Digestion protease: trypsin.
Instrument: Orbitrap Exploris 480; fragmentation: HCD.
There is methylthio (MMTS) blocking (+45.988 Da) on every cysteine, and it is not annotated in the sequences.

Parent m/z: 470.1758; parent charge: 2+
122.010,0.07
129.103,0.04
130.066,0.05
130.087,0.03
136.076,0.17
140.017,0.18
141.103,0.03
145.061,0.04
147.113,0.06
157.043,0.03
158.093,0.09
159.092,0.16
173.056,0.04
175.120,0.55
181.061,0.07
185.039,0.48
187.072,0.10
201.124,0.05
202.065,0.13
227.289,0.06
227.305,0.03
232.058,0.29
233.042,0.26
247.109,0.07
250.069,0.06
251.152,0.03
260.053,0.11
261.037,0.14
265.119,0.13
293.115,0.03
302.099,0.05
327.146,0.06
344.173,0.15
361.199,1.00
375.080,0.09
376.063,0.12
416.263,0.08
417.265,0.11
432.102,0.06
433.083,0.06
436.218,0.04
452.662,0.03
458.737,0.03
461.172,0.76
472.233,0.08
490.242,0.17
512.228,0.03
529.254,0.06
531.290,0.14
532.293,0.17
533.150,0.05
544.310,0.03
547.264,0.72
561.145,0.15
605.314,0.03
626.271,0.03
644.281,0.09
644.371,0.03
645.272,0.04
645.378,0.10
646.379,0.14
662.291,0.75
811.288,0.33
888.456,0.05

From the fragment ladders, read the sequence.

Precursor neutral mass is 938.337 Da (m/z 470.1758, charge state 2+).

y ions read from the C-terminal end; the starting point is water plus a proton (19.018):
y1 175.120: +156.102 = R
y2 361.199: +186.079 = W
y3 490.242: +129.043 = E
y4 547.264: +57.022 = G
y5 662.291: +115.027 = D
y6 811.288: +148.997 = C(+45.99)
Final y -> MH+: 128.06 = Q

QCDGEWR is the matched peptide, and its calculated mass is 938.337 Da.

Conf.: 99%
Peak annotations: 175.12 -> y1, 361.20 -> y2, 490.24 -> y3, 547.26 -> y4, 662.29 -> y5, 811.29 -> y6, 158.09 -> y1-NH3, 344.17 -> y2-NH3, 472.23 -> y3-H2O, 529.25 -> y4-H2O, 644.28 -> y5-H2O, 260.05 -> b2-H2O, 261.04 -> b2-NH3, 375.08 -> b3-H2O, 376.06 -> b3-NH3, 432.10 -> b4-H2O, 433.08 -> b4-NH3, 561.15 -> b5-H2O, 250.07 -> a2, 461.17 -> precursor-H2O++, 145.06 -> internal DG-CO, 173.06 -> internal DG, 187.07 -> internal GE, 302.10 -> internal DGE, 159.09 -> W immonium